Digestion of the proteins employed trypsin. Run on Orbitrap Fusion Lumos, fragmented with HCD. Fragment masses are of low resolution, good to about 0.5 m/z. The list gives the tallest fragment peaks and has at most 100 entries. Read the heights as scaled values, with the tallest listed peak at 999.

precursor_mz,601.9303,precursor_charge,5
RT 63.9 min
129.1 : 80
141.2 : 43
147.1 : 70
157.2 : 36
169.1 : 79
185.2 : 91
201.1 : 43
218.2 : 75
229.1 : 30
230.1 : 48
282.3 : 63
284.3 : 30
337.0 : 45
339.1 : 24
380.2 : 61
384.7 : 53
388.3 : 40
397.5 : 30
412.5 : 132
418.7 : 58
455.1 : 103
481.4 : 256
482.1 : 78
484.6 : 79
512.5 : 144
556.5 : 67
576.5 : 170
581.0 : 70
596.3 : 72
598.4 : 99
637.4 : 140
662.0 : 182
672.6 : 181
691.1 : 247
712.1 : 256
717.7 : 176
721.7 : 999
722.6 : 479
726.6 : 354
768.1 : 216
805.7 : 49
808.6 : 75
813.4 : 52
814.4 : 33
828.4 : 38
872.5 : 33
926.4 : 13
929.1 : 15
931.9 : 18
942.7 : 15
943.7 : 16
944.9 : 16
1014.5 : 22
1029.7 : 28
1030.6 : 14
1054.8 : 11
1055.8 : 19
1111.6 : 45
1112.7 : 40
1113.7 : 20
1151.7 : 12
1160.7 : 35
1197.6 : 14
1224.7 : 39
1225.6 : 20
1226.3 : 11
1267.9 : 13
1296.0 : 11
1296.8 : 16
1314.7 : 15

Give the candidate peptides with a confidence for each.
HGYEKPTPIQTQAIPAIMSGRDLIGIAK, secure

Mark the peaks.
ion	m/z
y14^2+	721.7
b13^2+	726.6
y14^3+	481.4
b6	712.1
b12^2+	691.1
y19^3+	662.0
b10^2+	576.5
b9^2+	512.5
y12^2+	637.4
precursor-18^5+	598.4
y1-18	129.1
y2	218.2
y11^2+	581.0
y1	147.1
y2-17	201.1
y4	388.3
y11	1160.7
y10	1029.7
y10 M+1	1030.6

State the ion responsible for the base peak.
m/z 721.7, ion y14^2+, the last 14 residues (PAIMSGRDLIGIAK), charge 2+.